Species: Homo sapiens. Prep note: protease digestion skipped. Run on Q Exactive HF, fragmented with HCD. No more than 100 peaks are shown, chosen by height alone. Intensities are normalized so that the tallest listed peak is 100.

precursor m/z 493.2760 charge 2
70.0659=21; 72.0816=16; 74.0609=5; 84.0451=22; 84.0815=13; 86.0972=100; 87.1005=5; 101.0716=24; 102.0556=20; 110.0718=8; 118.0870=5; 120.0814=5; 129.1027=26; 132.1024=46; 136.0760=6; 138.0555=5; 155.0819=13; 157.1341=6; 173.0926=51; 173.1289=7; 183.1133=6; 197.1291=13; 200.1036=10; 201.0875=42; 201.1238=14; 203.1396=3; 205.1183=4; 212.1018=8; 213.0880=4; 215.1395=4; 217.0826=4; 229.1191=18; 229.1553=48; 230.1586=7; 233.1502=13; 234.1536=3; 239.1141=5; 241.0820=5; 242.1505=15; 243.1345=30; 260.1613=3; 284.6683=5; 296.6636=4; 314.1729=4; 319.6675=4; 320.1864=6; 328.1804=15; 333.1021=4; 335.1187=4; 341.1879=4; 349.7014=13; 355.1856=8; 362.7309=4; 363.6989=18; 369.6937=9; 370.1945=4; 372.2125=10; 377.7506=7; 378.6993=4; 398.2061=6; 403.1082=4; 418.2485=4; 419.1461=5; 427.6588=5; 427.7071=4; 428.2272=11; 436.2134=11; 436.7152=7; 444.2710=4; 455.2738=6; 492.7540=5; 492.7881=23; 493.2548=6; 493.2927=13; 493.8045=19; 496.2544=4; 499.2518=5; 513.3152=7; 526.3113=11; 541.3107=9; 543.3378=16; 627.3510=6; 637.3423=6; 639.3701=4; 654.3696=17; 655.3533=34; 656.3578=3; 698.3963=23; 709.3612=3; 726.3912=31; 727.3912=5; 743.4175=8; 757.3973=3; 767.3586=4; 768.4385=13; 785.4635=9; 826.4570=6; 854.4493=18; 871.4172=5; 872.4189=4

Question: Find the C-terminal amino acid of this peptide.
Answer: The residue is leucine or isoleucine (L/I).

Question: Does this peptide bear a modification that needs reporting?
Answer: None.

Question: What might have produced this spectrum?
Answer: AEARINAQL
Confidence in the match: 0.99

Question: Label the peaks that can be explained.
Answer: Imm-E-H2O at 84.0451; Imm-L/I at 86.0972; Imm-L/I 13C at 87.1005; Imm-Q at 101.0716; Imm-E at 102.0556; y1 at 132.1024; a2 at 173.0926; int. AQ at 200.1036; b2 at 201.0875; y2-H2O at 242.1505; y2-NH3 at 243.1345; y2 at 260.1613; y3-NH3 at 314.1729; b6-NH3^2+ at 319.6675; b6^2+ at 328.1804; b7-NH3^2+ at 355.1856; b7^2+ at 363.6989; b4 at 428.2272; int. ARIN at 455.2738; a5 at 513.3152; b5 at 541.3107; b6-H2O at 637.3423; b6 at 655.3533; b6 13C at 656.3578; a7 at 698.3963; b7-NH3 at 709.3612; b7 at 726.3912; b7 13C at 727.3912; y7-NH3 at 768.4385; y7 at 785.4635; a8 at 826.4570; b8 at 854.4493

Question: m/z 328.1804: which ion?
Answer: The annotation at m/z 328.1804 is b6^2+, which stands for the first 6 residues (AEARIN), charge 2+.

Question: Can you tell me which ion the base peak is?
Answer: The peak at m/z 86.0972 belongs to Imm-L/I, i.e. the immonium ion of leucine or isoleucine.

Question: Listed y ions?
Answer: y1, y2 and y7.